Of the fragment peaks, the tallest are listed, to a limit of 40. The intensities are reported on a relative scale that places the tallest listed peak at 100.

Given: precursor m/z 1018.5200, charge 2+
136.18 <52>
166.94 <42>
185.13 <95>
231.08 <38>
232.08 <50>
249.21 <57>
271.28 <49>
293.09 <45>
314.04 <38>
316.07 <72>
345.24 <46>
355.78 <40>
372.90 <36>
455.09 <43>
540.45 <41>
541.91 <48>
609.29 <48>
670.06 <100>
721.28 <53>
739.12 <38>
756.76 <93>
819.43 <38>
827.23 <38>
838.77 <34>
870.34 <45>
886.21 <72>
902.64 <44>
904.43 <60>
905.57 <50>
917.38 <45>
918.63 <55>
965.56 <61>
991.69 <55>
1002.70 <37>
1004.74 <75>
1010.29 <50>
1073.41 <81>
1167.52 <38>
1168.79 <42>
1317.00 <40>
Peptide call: IAMIYEGANGIQAMDLIGR (90%)
Modified residues: none
Elemental formula: C88H146N24O27S2
Monoisotopic mass: 2035.0231 Da
Error: +1.2 ppm
Cleavages seen: 6 of 18
Observed mass: 2035.025 Da
Labelled peaks:
136.18: imm. Y
185.13: b2
232.08: y2
316.07: b3
345.24: y3
721.28: b6
1073.41: y10

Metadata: Derived from Methylorubrum extorquens PA1. Sample details: strain: PA1; material: bacterial cells. Proteins were subjected to digestion with trypsin. Acquisition details: instrument Orbitrap Fusion, fragmentation HCD. Fragments were measured at unit resolution, so match them within 0.5 m/z.